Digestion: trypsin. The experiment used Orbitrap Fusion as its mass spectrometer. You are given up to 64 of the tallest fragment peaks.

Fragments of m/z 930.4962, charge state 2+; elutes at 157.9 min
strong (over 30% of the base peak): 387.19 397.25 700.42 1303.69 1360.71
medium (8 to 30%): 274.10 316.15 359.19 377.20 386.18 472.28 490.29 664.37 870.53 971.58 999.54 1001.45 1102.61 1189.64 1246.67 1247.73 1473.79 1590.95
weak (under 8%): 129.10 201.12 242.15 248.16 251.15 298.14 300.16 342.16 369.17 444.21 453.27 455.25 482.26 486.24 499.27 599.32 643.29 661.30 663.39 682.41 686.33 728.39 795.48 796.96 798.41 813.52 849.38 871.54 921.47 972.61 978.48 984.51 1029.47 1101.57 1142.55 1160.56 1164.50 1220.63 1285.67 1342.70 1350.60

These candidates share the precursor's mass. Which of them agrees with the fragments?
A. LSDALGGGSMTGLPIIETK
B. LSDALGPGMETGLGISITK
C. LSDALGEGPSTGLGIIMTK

A.

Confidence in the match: 0.99
What each peak is: 129.10 y1-H2O+ | 201.12 b2+ | 242.15 int(ALG) | 248.16 y2+ | 274.10 int(SDA) | 298.14 b3-H2O+ | 300.16 int(DAL) | 316.15 b3+ | 359.19 y3-H2O+ | 369.17 b4-H2O+ | 377.20 y3+ | 387.19 b4+ | 453.27 int(PIIE) | 472.28 y4-H2O+ | 482.26 b5-H2O+ | 490.29 y4+ | 682.41 y6-H2O+ | 700.42 y6+ | 728.39 y15-H2O++ | 870.53 y8+ | 971.58 y9+ | 1029.47 b12-H2O+ | 1102.61 y10+ | 1142.55 b13-H2O+ | 1160.56 b13+ | 1246.67 y12+ | 1303.69 y13+ | 1342.70 y14-H2O+ | 1360.71 y14+ | 1473.79 y15+